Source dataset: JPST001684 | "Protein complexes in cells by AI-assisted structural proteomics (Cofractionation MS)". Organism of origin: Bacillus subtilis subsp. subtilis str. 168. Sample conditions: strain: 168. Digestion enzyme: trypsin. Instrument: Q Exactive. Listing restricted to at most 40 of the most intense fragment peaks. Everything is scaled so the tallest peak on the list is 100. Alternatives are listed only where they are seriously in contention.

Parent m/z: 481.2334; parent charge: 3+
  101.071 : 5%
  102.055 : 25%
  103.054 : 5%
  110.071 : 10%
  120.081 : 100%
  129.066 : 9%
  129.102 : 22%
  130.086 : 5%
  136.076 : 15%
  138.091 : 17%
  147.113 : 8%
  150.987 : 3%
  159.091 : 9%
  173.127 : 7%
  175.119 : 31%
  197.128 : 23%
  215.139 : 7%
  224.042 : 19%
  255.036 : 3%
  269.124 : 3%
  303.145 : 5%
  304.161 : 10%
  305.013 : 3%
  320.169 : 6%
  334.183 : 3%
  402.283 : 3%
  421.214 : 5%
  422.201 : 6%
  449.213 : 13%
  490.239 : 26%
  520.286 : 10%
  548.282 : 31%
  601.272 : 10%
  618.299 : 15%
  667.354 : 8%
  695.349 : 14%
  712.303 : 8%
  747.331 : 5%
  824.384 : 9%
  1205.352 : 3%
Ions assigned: Q immonium = 101.071, E immonium = 102.055, F immonium = 120.081, Y immonium = 136.076, W immonium = 159.091, y1 = 175.119, b2-NH3 = 303.145, y2 = 304.161, b2 = 320.169, a3 = 421.214, b3 = 449.213, y3 = 490.239, a4 = 520.286, b4 = 548.282, y4-NH3 = 601.272, y4 = 618.299, a5 = 667.354, b5 = 695.349, b6 = 824.384
Proposed sequence: YREVFEQWER
P(correct): 99%
Mods: none
Theoretical neutral mass: 1440.6786 Da
Mass error: -0.2 ppm
Backbone bonds with an ion: 8 of 9
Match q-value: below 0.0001
Protein: Isochorismate synthase MenF (menF, P23973)
Residues the ladder does not order: Y1-R2